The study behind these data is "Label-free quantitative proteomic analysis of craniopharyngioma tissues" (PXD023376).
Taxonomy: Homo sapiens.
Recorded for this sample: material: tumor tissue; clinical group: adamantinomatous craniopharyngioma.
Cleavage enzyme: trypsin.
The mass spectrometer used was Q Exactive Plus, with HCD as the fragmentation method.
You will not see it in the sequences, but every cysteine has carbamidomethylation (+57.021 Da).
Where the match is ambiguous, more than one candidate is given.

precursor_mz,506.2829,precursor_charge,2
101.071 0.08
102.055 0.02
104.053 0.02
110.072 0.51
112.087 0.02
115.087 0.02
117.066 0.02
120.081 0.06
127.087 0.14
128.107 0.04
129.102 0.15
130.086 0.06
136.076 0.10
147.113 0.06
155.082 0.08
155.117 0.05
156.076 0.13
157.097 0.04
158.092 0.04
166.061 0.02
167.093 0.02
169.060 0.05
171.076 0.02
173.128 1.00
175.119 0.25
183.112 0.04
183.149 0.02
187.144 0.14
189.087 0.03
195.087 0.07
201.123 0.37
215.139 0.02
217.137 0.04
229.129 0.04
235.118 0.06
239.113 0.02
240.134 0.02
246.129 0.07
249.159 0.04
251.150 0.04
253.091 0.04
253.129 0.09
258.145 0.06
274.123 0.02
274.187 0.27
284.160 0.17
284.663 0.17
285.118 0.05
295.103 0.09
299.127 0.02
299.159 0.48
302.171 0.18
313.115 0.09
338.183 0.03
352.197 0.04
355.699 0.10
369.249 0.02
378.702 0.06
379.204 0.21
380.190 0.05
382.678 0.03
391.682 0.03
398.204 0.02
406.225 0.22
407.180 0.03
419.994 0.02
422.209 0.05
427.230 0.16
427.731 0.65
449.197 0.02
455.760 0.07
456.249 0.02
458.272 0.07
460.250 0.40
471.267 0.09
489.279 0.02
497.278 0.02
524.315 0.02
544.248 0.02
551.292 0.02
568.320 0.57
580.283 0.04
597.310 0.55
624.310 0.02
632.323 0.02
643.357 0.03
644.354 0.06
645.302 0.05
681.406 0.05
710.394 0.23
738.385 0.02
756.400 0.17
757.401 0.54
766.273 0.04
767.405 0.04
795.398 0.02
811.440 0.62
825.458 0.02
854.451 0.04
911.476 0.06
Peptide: TVTLHGEVR
Assignment confidence: 0.99
Elemental formula: C43H74N14O14
Error: +0.3 ppm
Explained intensity: 52%
Bond coverage: 7 of 8
Organism: Homo sapiens
Observed mass: 1010.551 Da
Peptide ends: one end was not made by the enzyme
Stretches of unproven order: G6-E7
Assignments:
- y1, 175.119
- y2, 274.187
- y4, 460.250
- y5, 597.310
- y5^2, 299.159
- y6, 710.394
- y6^2, 355.699
- y7, 811.440
- y7^2, 406.225
- y8^2, 455.760
- b2, 201.123
- b3, 302.171
- y1-17, 158.092
- y5-17, 580.283
- b2-18, 183.112
- b3-18, 284.160
- a2, 173.128
- precursor-18^2, 497.278
- int HG-28, 167.093
- int TL-28, 187.144
- int HG, 195.087
- int TL, 215.139
- int LH, 251.150
- int TLH, 352.197
- imm. E, 102.055
- imm. H, 110.072
- imm. R-17, 112.087